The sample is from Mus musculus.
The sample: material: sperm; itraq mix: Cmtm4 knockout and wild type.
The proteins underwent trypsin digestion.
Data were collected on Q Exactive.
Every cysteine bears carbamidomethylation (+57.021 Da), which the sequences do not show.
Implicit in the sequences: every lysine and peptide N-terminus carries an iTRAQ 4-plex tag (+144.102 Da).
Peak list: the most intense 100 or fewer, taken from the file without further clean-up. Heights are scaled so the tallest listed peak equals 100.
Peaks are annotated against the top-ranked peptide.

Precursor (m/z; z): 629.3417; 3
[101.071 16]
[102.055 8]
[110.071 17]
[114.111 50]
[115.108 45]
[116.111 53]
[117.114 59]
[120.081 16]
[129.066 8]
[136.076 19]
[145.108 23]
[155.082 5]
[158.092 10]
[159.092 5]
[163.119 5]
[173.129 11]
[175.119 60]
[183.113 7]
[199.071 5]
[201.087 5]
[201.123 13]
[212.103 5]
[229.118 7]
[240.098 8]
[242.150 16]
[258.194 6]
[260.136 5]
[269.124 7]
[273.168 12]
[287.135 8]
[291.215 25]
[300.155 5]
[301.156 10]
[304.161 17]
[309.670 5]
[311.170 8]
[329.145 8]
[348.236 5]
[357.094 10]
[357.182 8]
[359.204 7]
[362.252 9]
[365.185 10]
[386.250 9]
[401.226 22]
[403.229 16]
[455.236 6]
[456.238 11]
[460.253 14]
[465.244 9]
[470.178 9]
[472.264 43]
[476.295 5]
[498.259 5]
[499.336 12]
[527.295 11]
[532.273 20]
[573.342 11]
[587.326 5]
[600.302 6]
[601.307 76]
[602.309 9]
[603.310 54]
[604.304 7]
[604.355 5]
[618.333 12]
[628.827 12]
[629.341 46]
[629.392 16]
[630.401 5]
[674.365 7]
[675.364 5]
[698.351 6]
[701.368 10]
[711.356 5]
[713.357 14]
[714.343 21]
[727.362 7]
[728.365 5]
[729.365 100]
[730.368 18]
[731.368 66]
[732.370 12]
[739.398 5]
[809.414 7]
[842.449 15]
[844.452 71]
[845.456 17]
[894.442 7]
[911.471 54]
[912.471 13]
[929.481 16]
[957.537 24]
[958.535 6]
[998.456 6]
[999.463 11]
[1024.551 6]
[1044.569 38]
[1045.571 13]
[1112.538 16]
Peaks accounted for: 175.12 (y(1)+ +R), 304.16 (y(2)+ +E), 403.23 (y(3)+ +V), 532.27 (y(4)+ +E), 603.31 (y(5)+ +A), 731.37 (y(6)+ +Q), 844.45 (y(7)+ +L), 957.54 (y(8)+ +I), 1044.57 (y(9)+ +S), 273.17 (b(1)+ +Q), 401.23 (b(2)+ +Q), 472.26 (b(3)+ +A), 601.31 (b(4)+ +E), 729.37 (b(5)+ +Q), 842.45 (b(6)+ +I), 929.48 (b(7)+ +S), 158.09 (y(1)-NH3+), 287.14 (y(2)-NH3+), 713.36 (y(6)-H2O+), 714.34 (y(6)-NH3+), 357.18 (y(6)-H2O++), 455.24 (b(3)-NH3+), 711.36 (b(5)-H2O+), 911.47 (b(7)-H2O+), 1024.55 (b(8)-H2O+), 701.37 (a(5)+), 629.34 (prec+++), 173.13 (internal-IS-CO), 183.11 (internal-IS-H2O), 201.09 (internal-AE), 201.12 (internal-IS), 229.12 (internal-EV), 242.15 (internal-QI), 300.16 (internal-AEV), 329.15 (internal-QAE), 101.07 (Imm-Q), 102.06 (Imm-E), 145.11 (cleaved tag), 114.11 (reporter ion), 115.11 (reporter ion), 116.11 (reporter ion), 117.11 (reporter ion), 602.31 (b(4)+ iso1), 730.37 (b(5)+ iso1), 732.37 (y(6)+ iso1), 845.46 (y(7)+ iso1), 912.47 (b(7)-H2O+ iso1), 958.54 (y(8)+ iso1), 1045.57 (y(9)+ iso1)
Candidate sequences:
  QQAEQISILQAEVER [99%]
Modified residues: only the fixed ones
Formula: C77[13C]3H136N23[15N]O28
Calculated mass: 1885.0027 Da
Explained intensity: 74%
Bond coverage: 14 of 14
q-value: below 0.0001
Protein match: Cilia- and flagella-associated protein 43 (Cfap43, E9Q7R9)
Location: 1656-1670
Neutral mass: 1885.003 Da
Residues whose order the peaks leave open: none